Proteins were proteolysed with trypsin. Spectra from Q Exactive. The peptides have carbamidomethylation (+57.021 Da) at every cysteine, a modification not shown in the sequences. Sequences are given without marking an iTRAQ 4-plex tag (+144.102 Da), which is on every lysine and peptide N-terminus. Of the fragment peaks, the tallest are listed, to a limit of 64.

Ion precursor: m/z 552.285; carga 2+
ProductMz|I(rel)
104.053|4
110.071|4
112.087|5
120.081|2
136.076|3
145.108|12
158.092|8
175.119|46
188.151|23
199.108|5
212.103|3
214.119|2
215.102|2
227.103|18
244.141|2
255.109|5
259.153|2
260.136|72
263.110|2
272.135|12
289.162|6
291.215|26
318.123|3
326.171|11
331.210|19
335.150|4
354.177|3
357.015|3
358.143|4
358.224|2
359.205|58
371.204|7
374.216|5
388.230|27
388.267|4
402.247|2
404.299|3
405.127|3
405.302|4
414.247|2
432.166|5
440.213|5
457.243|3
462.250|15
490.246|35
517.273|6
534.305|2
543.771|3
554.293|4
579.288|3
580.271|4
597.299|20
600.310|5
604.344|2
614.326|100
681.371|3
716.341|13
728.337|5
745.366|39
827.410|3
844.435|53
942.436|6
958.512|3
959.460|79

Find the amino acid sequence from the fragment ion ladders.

Taking the precursor at m/z 552.285 with its charge of 2+, we get a neutral mass of 1102.555 Da.

y ladder as read from the C-terminus, with water plus a proton (19.018) as the base:
y1 175.119: +156.101 = R
y2 289.162: +114.043 = N
y3 388.230: +99.068 = V
y4 517.273: +129.043 = E
y5 614.326: +97.053 = P
y6 745.366: +131.040 = M
y7 844.435: +99.069 = V
The gap from the last y ion to the whole peptide (MH+) is 259.13, which corresponds to D with the terminal +144.10

b-ion series, N-terminus onward, starting at 1.007 (a proton):
b1 260.136: +259.129 = D with the terminal +144.10
b2 359.205: +99.069 = V
b3 490.246: +131.041 = M
b5 716.341: +226.095 = a gap consistent with E + P
Last b -> MH+ - H2O (whole peptide): 369.21 = residues not identified by this step

So the match is DVMPEVNR, and its mass works out to 1102.556 Da.

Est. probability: 0.99
Annotated peaks: 614.326: y5; 260.136: b1; 359.205: b2; 844.435: y7; 175.119: y1; 745.366: y6; 490.246: b3; 388.230: y3; 597.299: y5-NH3; 331.210: a2; 227.103: int PE; 462.250: a3; 716.341: b5; 272.135: y2-NH3; 145.108: cleaved tag; 326.171: int PEV; 158.092: y1-NH3; 371.204: y3-NH3; 289.162: y2; 517.273: y4; 112.087: imm. R-NH3; 440.213: int PEVN; 199.108: int PE-CO; 728.337: y6-NH3; 358.143: int MPE; 104.053: imm. M; 543.771: prec-NH3++; 827.410: y7-NH3; 214.119: int VN